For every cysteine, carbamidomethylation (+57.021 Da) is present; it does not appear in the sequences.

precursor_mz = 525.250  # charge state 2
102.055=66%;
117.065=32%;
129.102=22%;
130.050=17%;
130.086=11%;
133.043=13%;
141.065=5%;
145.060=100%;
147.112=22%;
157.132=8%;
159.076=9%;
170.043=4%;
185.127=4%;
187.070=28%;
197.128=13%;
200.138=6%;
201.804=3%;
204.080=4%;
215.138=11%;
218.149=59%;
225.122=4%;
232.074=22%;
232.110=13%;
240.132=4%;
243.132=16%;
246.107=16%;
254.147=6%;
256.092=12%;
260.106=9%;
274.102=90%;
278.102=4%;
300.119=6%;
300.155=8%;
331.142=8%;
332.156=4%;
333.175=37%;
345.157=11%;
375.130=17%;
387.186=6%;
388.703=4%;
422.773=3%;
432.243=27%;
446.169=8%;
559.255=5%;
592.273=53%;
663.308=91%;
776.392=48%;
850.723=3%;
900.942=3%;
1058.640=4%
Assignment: SGELACVDAK
Match confidence: almost certain, 99%
Could also be: -
Mods: only the fixed ones | Formula: C42H72N12O17S | Intensity explained: 92% | Cleavages seen: 8 of 9
Matched peaks: 145.060 -> b2; 663.308 -> y6; 274.102 -> b3; 102.055 -> imm(E); 218.149 -> y2; 592.273 -> y5; 776.392 -> y7; 333.175 -> y3; 117.065 -> a2; 187.070 -> GE internal; 432.243 -> y4; 129.102 -> y1-H2O; 232.074 -> AC internal; 147.112 -> y1; 375.130 -> CVD internal; 246.107 -> a3; 243.132 -> EL internal; 133.043 -> imm(C(cam)); 232.110 -> CV-CO internal; 256.092 -> b3-H2O; 345.157 -> LAC internal; 215.138 -> EL-CO internal; 130.086 -> y1-NH3; 159.076 -> GE-CO internal; 260.106 -> CV internal; 300.155 -> GEL internal; 446.169 -> ACVD internal; 331.142 -> ACV internal; 157.132 -> LA-CO internal; 200.138 -> y2-H2O; 387.186 -> b4; 185.127 -> LA internal; 225.122 -> EL-H2O internal; 388.703 -> y7^2; 332.156 -> y6^2; 204.080 -> AC-CO internal

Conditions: The sample was digested using trypsin. What were the spectra measured on? Q Exactive. Fragments with a clear isotope pattern were recalculated as singly charged ions.